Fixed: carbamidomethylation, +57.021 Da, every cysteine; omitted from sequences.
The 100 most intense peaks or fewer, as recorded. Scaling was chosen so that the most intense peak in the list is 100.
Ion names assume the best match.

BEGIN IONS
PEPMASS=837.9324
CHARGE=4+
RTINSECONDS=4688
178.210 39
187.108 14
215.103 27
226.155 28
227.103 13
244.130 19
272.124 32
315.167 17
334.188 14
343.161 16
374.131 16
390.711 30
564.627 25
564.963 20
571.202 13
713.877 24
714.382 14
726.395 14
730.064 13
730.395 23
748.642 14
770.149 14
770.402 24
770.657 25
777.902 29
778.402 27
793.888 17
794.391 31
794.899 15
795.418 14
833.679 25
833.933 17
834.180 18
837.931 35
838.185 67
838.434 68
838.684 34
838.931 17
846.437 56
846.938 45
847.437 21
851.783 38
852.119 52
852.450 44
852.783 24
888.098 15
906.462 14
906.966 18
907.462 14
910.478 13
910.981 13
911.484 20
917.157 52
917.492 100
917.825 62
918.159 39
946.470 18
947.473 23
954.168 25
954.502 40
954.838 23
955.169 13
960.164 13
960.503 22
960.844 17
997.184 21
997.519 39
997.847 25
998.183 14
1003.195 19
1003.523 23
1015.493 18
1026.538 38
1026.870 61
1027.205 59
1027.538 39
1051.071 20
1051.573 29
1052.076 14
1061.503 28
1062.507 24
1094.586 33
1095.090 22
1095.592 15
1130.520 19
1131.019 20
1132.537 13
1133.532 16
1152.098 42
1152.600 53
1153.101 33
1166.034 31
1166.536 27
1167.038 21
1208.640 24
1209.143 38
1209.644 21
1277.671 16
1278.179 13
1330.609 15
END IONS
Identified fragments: 244.130 -> a3; 272.124 -> b3; 315.167 -> a4; 334.188 -> internal-PVH; 343.161 -> b4; 390.711 -> y6++; 564.627 -> y14+++; 564.963 -> y14+++ isotope; 713.877 -> y12++; 714.382 -> y12++ isotope; 730.064 -> y19+++; 730.395 -> y19+++ isotope; 770.149 -> y27++++; 770.402 -> y27++++ isotope; 770.657 -> y27++++ 2nd isotope; 777.902 -> y13++; 778.402 -> y13++ isotope; 833.679 -> p-NH3++++; 833.933 -> p-NH3++++ isotope; 834.180 -> p-NH3++++ 2nd isotope; 837.931 -> p++++; 838.185 -> p++++ isotope; 838.434 -> p++++ 2nd isotope; 838.684 -> p++++ 3rd isotope; 846.437 -> y14++; 846.938 -> y14++ isotope; 847.437 -> y14++ 2nd isotope; 851.783 -> y22+++; 852.119 -> y22+++ isotope; 852.450 -> y22+++ 2nd isotope; 852.783 -> y22+++ 3rd isotope; 910.478 -> y15++; 910.981 -> y15++ isotope; 911.484 -> y15++ 2nd isotope; 917.157 -> y24+++; 917.492 -> y24+++ isotope; 917.825 -> y24+++ 2nd isotope; 918.159 -> y24+++ 3rd isotope; 960.164 -> y25+++; 960.503 -> y25+++ isotope; 960.844 -> y25+++ 2nd isotope; 1026.538 -> y27+++; 1026.870 -> y27+++ isotope; 1027.205 -> y27+++ 2nd isotope; 1027.538 -> y27+++ 3rd isotope; 1051.071 -> y18++; 1051.573 -> y18++ isotope; 1052.076 -> y18++ 2nd isotope; 1094.586 -> y19++; 1095.090 -> y19++ isotope; 1095.592 -> y19++ 2nd isotope; 1152.098 -> y20++; 1152.600 -> y20++ isotope; 1153.101 -> y20++ 2nd isotope; 1208.640 -> y21++; 1209.143 -> y21++ isotope; 1209.644 -> y21++ 2nd isotope
Putative peptide: N[+0.9840]GVAQEPVHLDSPAIKHQFLLTGDTQGRYR
Probability correct: 95%
Mods: deamidation on N1; Elemental formula: C147H230N44O46; Error: -0.2 ppm; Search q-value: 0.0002; Order not fixed by the main ion series: N1-V3, P7-V8, P13-I15, F19-D24, T25-R30

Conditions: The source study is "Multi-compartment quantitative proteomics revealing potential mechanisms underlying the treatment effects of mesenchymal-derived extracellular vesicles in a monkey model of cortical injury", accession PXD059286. The sample analysed here came from Macaca mulatta. Recorded for this sample: material: depleted plasma; health: cortical injury of primary motor cortex; time: 14 days after injury (before second infusion). The peptides come from proteins digested with trypsin. Instrument: Orbitrap Fusion Lumos; fragmentation: HCD.